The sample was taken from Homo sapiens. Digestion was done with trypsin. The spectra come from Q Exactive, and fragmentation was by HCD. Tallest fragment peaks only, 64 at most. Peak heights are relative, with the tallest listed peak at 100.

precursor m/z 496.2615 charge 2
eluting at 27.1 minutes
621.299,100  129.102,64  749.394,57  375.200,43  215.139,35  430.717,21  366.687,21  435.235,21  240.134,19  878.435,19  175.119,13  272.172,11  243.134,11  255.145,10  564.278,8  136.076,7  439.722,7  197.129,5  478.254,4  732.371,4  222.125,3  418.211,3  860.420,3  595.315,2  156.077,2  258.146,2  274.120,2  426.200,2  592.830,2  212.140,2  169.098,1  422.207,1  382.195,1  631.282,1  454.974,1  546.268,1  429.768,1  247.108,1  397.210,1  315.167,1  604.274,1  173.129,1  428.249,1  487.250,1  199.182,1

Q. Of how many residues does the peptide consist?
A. Residues: 8.

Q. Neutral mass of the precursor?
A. Evaluating 2 × (m/z − 1.00728) gives 990.508 Da.

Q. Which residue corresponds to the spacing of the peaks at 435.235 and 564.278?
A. gap=129.043; residue=glutamate (E); residue mass=129.043

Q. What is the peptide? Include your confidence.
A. LEKGEYPR
Conf.: 99%

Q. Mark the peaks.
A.
* 175.119 = y1
* 272.172 = y2
* 435.235 = y3
* 564.278 = y4
* 621.299 = y5
* 749.394 = y6
* 375.200 = y6^2
* 878.435 = y7
* 439.722 = y7^2
* 243.134 = b2
* 428.249 = b4
* 255.145 = y2-NH3
* 418.211 = y3-NH3
* 546.268 = y4-H2O
* 604.274 = y5-NH3
* 732.371 = y6-NH3
* 366.687 = y6-NH3^2
* 860.420 = y7-H2O
* 430.717 = y7-H2O^2
* 215.139 = a2
* 240.134 = int. EK-H2O
* 258.146 = int. EK
* 315.167 = int. EKG
* 136.076 = imm(Y)

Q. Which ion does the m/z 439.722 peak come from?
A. m/z 439.722 corresponds to y7^2, i.e. the last 7 residues (EKGEYPR), charge 2+.

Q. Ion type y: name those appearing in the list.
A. y1, y2, y3, y4, y5, y6 and y7.

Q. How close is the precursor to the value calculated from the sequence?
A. m/z calculated: 496.2640. Resulting error: -5.0 ppm.

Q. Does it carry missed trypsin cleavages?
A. 1: after K3.